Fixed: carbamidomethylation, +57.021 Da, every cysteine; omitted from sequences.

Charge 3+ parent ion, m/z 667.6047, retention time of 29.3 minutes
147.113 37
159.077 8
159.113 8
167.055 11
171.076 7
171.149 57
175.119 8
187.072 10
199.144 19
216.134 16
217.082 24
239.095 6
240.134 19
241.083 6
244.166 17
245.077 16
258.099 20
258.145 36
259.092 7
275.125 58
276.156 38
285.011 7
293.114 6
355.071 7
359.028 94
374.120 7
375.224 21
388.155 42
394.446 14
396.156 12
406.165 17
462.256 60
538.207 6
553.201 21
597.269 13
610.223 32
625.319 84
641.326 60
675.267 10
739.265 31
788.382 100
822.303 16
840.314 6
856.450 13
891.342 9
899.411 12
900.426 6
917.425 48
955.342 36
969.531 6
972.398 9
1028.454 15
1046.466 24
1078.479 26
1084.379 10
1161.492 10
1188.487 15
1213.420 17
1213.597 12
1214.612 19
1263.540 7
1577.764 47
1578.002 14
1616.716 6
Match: HHMM(ox)GETDEEYYSVEK - 98%
PTMs: oxidation on M4
Molecular formula: C84H121N21O32S2
Theoretical neutral mass: 1999.7928 Da
Bonds covered: 14 of 15
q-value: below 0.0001
Matched peaks:
147.113 37 y1
159.077 8 int(GE-CO)
159.113 8 unassigned
167.055 11 unassigned
171.076 7 unassigned
171.149 57 unassigned
175.119 8 unassigned
187.072 10 int(GE)
199.144 19 unassigned
216.134 16 unassigned
217.082 24 int(TD)
239.095 6 unassigned
240.134 19 unassigned
241.083 6 int(EE-H2O)
244.166 17 unassigned
245.077 16 int(DE)
258.099 20 unassigned
258.145 36 y2-H2O
259.092 7 int(EE)
275.125 58 b2
276.156 38 y2
285.011 7 unassigned
293.114 6 int(EY)
355.071 7 unassigned
359.028 94 unassigned
374.120 7 int(DEE)
375.224 21 y3
388.155 42 b3-H2O
394.446 14 unassigned
396.156 12 unassigned
406.165 17 b3
462.256 60 y4
538.207 6 unassigned
553.201 21 b4
597.269 13 unassigned
610.223 32 b5
625.319 84 y5
641.326 60 unassigned
675.267 10 b6-CH4SO
739.265 31 b6
788.382 100 y6
822.303 16 b7-H2O
840.314 6 b7
856.450 13 unassigned
891.342 9 b8-CH4SO
899.411 12 y7-H2O
900.426 6 unassigned
917.425 48 y7
955.342 36 b8
969.531 6 unassigned
972.398 9 unassigned
1028.454 15 y8-H2O
1046.466 24 y8
1078.479 26 unassigned
1084.379 10 b9
1161.492 10 y9
1188.487 15 unassigned
1213.420 17 b10
1213.597 12 unassigned
1214.612 19 unassigned
1263.540 7 unassigned
1577.764 47 unassigned
1578.002 14 unassigned
1616.716 6 unassigned

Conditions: Derived from Schistosoma mansoni. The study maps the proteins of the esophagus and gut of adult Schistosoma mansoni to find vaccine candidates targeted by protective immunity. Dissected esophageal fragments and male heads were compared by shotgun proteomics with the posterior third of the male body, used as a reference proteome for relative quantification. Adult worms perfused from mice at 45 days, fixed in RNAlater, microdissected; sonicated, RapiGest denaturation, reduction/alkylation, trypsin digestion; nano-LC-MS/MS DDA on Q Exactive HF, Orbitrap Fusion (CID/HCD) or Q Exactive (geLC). Experimental condition: material: esophageal fragment; time: adult, 45 days after mouse infection. Proteolysis was carried out with trypsin.